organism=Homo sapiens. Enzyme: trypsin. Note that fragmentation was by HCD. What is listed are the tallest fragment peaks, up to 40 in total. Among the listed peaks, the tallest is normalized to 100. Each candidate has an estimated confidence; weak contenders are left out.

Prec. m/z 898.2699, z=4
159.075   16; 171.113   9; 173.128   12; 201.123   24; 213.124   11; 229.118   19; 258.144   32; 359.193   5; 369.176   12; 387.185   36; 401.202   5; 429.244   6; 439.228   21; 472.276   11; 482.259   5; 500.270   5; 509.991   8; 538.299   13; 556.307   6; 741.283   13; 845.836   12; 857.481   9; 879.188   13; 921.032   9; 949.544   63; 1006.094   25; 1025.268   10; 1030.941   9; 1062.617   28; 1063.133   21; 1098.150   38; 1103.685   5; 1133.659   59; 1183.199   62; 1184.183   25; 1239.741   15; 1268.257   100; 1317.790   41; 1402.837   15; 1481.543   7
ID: SAVELGAGTGLVGIVAALLGAHVTITDRKVALEFLK
Posterior probability: 0.90
Modified residues: none
Chemical formula: C163H277N43O47
Monoisotopic mass: 3589.0607 Da
Error: -2.8 ppm
Explained intensity: 80%
Matched peaks: 1103.685 y9; 921.032 y16++; 949.544 y17++; 1006.094 y18++; 1062.617 y19++; 1098.150 y20++; 1133.659 y21++; 1183.199 y22++; 1239.741 y23++; 1268.257 y24++; 845.836 y24+++; 1317.790 y25++; 1402.837 y27++; 1030.941 y31+++; 159.075 b2; 258.144 b3; 387.185 b4; 500.270 b5; 369.176 b4-H2O; 482.259 b5-H2O; 359.193 a4; 472.276 a5; 171.113 internal-AV; 173.128 internal-VT-CO; 201.123 internal-VT; 229.118 internal-VE